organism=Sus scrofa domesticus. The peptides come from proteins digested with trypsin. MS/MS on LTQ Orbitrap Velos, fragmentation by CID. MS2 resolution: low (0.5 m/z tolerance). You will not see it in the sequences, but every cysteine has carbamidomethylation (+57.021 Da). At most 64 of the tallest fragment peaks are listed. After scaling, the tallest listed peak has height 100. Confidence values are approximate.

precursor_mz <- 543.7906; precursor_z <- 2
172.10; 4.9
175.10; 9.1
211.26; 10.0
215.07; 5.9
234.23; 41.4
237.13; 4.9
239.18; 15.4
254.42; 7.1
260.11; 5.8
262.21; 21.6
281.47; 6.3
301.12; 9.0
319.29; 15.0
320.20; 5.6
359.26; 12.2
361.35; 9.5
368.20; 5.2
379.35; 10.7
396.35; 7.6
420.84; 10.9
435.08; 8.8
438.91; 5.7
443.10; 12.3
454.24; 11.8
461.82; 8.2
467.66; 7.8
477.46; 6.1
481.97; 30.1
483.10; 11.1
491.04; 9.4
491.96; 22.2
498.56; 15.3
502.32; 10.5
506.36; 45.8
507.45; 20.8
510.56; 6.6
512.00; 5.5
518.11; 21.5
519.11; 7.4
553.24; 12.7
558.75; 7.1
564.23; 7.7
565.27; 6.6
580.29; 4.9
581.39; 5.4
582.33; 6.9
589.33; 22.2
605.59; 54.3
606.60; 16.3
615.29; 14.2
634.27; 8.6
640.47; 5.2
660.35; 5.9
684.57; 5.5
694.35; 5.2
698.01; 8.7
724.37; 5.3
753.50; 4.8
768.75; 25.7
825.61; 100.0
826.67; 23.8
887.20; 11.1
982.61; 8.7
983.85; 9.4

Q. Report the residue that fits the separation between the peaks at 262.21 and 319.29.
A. It works out to 57.08, which fits glycine (G) (residue mass 57.02).

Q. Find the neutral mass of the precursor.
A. Applying (m/z − 1.00728) × 2 yields 1085.567 Da.

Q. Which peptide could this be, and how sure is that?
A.
1. NFGYVFLAR (0.99)

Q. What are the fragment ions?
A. y1 at 175.10, a2 at 234.23, b2 at 262.21, b3-H2O at 301.12, b3 at 319.29, y3 at 359.26, y4 at 506.36, y4 isotope at 507.45, b5-NH3 at 564.23, b5 at 581.39, y5 at 605.59, y5 isotope at 606.60, y6 at 768.75, y7 at 825.61, y7 isotope at 826.67